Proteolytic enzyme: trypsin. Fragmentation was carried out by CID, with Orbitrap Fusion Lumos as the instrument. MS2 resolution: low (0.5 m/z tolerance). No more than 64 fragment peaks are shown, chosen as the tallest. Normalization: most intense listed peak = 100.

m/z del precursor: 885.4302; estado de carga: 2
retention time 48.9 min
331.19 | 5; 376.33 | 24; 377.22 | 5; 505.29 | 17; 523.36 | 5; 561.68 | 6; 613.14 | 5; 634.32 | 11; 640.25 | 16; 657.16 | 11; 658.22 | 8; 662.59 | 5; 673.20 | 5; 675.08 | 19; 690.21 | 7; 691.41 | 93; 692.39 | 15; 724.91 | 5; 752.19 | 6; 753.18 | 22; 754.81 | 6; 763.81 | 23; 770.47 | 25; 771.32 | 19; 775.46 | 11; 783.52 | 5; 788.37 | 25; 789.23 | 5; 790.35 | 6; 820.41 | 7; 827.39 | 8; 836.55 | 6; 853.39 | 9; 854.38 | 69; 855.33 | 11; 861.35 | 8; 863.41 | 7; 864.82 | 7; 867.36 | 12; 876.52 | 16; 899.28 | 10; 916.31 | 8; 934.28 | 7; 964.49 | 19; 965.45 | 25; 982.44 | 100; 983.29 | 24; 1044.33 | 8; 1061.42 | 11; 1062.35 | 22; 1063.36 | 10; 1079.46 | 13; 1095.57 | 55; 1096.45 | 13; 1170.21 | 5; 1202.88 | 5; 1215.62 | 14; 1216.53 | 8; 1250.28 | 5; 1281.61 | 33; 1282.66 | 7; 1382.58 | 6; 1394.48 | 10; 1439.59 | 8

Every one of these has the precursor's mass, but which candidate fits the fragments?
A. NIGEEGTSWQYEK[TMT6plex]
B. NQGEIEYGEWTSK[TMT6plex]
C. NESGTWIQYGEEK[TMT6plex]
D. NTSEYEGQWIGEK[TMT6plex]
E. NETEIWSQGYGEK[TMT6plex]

C (NESGTWIQYGEEK[TMT6plex]). Number of matched b and y ions: 6 for A, 2 for B, 17 for C, 7 for D and 5 for E.

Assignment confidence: 0.99
Peak identities: y1 (376.33), y2 (505.29), y3 (634.32), y4 (691.41), y5 (854.38), y6 (982.44), y7 (1095.57), y8 (1281.61), y9 (1382.58), y10 (1439.59), y11^2 (763.81), b3 (331.19), b7 (788.37), b8 (916.31), b9 (1079.46), b12 (1394.48), y5-H2O (836.55), y6-H2O (964.49), y6-NH3 (965.45), b6-H2O (657.16), b8-NH3 (899.28), b9-H2O (1061.42), b9-NH3 (1062.35), p-H2O^2 (876.52), y1 isotope (377.22), y4 isotope (692.39), b7 isotope (789.23), y5 isotope (855.33), y6 isotope (983.29), b9-NH3 isotope (1063.36), y7 isotope (1096.45), y8 isotope (1282.66)